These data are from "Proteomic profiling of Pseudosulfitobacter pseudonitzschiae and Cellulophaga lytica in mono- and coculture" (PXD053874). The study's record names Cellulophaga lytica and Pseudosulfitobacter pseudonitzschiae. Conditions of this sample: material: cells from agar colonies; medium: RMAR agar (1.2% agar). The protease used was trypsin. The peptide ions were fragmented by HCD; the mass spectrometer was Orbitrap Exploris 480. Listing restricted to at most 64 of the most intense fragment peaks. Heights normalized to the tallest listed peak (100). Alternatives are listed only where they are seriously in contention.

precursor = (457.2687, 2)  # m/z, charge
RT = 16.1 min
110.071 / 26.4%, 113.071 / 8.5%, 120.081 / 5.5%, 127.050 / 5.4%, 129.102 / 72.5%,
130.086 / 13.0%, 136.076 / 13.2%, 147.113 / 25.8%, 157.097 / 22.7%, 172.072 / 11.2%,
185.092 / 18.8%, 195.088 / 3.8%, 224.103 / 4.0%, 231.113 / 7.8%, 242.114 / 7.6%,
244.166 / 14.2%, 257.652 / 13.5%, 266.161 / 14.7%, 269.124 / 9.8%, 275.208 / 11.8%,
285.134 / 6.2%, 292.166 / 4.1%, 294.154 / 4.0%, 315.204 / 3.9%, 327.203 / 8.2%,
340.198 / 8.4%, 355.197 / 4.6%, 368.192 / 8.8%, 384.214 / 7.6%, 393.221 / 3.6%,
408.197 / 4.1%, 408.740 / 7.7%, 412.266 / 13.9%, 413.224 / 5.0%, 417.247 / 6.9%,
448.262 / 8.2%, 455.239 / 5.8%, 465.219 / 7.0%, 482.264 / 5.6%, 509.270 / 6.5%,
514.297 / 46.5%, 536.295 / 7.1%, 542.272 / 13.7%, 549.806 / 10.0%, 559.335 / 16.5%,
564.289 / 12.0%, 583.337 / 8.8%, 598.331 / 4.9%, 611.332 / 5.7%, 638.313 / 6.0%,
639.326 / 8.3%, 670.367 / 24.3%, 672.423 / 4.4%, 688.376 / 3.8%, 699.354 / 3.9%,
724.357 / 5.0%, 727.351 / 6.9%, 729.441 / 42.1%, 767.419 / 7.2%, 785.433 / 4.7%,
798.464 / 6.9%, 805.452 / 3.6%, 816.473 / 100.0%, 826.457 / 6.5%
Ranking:
1) PSGIFHKK	very high, 99%
Chemical formula: C43H68N12O10; Precursor error: +5.2 ppm; Matched intensity: 60%; Bond coverage: 7 of 7; From protein: Adenylosuccinate synthetase (purA, F0RH76); Location: 56-63; Protein's organism: Cellulophaga lytica; Neutral mass: 912.523 Da; Cleavage: one end was not made by the enzyme; Residues the ladder does not order: none
Interpreted peaks:
y1 147.113
y2 275.208
y3 412.266
y4 559.335
y5 672.423
y6 729.441
y7 816.473
y7²⁺ 408.740
b2 185.092
b3 242.114
b4 355.197
b6 639.326
b7 767.419
b7²⁺ 384.214
y1-H2O 129.102
y1-NH3 130.086
y7-H2O 798.464
b3-H2O 224.103
a2 157.097
a4 327.203
a6 611.332
p-H2O²⁺ 448.262
internal-HK 266.161
internal-FH 285.134
internal-GIFH 455.239
H immonium 110.071
F immonium 120.081